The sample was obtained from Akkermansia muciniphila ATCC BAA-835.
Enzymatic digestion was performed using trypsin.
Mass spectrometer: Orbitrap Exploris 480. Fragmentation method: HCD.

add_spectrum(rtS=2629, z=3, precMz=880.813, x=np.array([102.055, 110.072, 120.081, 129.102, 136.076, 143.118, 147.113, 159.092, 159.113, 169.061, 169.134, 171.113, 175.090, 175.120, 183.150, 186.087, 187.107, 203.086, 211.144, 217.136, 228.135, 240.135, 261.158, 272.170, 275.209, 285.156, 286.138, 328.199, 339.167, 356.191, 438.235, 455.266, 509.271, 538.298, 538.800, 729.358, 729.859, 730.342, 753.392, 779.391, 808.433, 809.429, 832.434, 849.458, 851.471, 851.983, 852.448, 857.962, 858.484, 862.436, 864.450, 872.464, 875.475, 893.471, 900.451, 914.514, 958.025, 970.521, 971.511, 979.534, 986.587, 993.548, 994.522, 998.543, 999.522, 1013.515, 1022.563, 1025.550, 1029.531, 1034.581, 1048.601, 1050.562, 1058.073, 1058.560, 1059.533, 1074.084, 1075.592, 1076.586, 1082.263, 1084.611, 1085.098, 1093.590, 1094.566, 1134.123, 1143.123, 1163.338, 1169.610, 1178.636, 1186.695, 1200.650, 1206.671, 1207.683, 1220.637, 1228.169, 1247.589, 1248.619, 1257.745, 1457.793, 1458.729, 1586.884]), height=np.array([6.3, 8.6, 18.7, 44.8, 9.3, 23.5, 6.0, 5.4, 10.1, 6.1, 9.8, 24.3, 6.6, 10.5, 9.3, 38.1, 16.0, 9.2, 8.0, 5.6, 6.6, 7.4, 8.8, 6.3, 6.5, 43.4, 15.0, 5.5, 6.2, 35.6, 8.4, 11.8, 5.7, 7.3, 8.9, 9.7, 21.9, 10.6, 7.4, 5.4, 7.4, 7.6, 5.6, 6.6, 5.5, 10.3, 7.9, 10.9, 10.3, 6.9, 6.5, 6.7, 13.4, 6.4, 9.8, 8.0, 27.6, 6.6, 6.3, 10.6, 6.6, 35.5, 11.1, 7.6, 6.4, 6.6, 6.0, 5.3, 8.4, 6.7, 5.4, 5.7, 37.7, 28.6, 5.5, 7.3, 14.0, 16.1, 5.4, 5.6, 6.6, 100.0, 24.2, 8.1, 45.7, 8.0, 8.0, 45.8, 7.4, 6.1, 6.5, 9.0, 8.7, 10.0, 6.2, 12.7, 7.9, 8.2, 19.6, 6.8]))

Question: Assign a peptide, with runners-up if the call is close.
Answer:
  ANVAVAEASLQEAEASLKQAEAALKK (98%)

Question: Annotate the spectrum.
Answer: 147.113 [y(1)], 275.209 [y(2)], 986.587 [y(9)], 1186.695 [y(11)], 1257.745 [y(12)], 1586.884 [y(15)], 857.962 [y(16)++], 914.514 [y(17)++], 958.025 [y(18)++], 993.548 [y(19)++], 1058.073 [y(20)++], 1093.590 [y(21)++], 1143.123 [y(22)++], 1178.636 [y(23)++], 1228.169 [y(24)++], 186.087 [b(2)], 285.156 [b(3)], 356.191 [b(4)], 455.266 [b(5)], 129.102 [y(1)-H2O], 849.458 [y(16)-NH3++], 1134.123 [y(22)-H2O++], 169.061 [b(2)-NH3], 339.167 [b(4)-NH3], 438.235 [b(5)-NH3], 509.271 [b(6)-NH3], 328.199 [a(4)], 143.118 [VA-CO internal], 171.113 [VA internal], 102.055 [Imm-E]

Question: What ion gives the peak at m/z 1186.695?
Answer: The m/z 1186.695 peak is y(11), meaning the last 11 residues (SLKQAEAALKK), charge 1+.

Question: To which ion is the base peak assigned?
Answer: The ion y(21)++ accounts for m/z 1093.590: the last 21 residues (AEASLQEAEASLKQAEAALKK), charge 2+.

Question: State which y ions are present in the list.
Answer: y1, y2, y9, y11, y12, y15, y16, y17, y18, y19, y20, y21, y22, y23 and y24.

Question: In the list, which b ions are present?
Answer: b2, b3, b4 and b5.